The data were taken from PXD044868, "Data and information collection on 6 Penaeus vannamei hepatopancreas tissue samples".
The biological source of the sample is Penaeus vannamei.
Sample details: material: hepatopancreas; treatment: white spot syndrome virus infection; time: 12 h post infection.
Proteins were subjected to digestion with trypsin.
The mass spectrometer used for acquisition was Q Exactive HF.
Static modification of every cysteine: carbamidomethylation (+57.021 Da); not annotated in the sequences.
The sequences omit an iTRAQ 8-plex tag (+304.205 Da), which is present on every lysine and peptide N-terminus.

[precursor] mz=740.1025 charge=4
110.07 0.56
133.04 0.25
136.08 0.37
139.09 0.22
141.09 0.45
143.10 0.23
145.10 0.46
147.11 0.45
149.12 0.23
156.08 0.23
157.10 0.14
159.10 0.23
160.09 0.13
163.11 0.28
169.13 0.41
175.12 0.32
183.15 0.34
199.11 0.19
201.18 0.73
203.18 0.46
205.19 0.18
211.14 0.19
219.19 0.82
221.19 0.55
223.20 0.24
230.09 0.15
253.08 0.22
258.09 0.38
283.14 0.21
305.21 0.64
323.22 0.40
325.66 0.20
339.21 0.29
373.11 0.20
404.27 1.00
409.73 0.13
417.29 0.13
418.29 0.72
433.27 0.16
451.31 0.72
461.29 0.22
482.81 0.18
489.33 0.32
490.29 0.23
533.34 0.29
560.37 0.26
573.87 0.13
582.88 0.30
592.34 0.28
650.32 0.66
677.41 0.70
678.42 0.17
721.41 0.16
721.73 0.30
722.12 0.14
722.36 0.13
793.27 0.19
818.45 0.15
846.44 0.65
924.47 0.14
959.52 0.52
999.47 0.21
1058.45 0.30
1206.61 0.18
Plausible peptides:
- GQCPVIPCPDCYPGQSCPEK	very likely, 90%
Chemical formula: C111[13C]14H197N33[15N]2O39S4
Precursor error: +0.3 ppm
Intensity explained: 26%
Cleavages seen: 8 of 19
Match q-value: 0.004
Termini: one end was not made by the enzyme
Residues the ladder does not order: G1-Q2, P4-V5, P7-Y12, P13-Q15, S16-C17, P18-E19
Interpreted peaks:
Imm-C(cam)	133.04
Imm-Y	136.08
internal-PGQ	283.14
y3^2+	339.21
internal-CPD	373.11
y1	451.31
b2	490.29
b3	650.32
y3	677.41
internal-PCPDCY	793.27
a5	818.45
b5	846.44
y5	924.47
b6	959.52
y8	1206.61